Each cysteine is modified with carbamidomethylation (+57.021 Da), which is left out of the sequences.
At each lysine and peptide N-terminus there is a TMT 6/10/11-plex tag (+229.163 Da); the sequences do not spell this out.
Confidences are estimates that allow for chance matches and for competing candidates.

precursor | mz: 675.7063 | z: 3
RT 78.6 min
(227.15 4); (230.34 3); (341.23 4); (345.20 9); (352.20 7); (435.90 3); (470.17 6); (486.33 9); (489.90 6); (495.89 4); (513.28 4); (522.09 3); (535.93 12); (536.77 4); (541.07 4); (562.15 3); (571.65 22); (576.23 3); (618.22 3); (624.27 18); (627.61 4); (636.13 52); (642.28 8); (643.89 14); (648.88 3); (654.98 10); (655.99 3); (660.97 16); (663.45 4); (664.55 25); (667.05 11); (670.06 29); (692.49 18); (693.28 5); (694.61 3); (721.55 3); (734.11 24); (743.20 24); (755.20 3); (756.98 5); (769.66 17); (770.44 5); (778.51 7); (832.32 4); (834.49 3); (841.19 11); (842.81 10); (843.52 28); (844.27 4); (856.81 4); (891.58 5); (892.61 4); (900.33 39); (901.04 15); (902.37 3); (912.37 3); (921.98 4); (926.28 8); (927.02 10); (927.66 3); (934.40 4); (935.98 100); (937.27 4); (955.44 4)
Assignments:
ion	m/z
y2	227.15
y3	341.23
y4	470.17
y6	642.28
y9	955.44
y14++	841.19
b1	345.20
b5++	486.33
b6++	535.93
b7++	571.65
b8++	636.13
b9++	692.49
b10++	743.20
b11++	778.51
b12++	842.81
b13++	900.33
b14++	935.98
y6-H2O	624.27
b10-H2O++	734.11
b11-H2O++	769.66
precursor-H2O+++	670.06
First choice: DKPATVAELTAENAH (confidence 99%)
Calculated mass: 2024.0944 Da
Bond coverage: 11 of 14
Source protein: Cation/H+ exchanger protein 1 (PAPYR_9702, A0ABQ8U7P9)
Protein positions: 540-554
Species: Paratrimastix pyriformis
Neutral mass: 2024.097 Da
Specificity: one end was not made by the enzyme
Residues whose order the peaks leave open: K2-T5

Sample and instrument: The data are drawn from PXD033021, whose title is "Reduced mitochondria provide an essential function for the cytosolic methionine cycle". Taxon: Paratrimastix pyriformis. Experimental condition: material: cells; tmt channels: differential centrifugation subcellular fractions (LOPIT). Peptides were generated by digestion with trypsin. Acquisition details: instrument Orbitrap Fusion, fragmentation CID. Expect fragment mass errors of up to 0.5 m/z.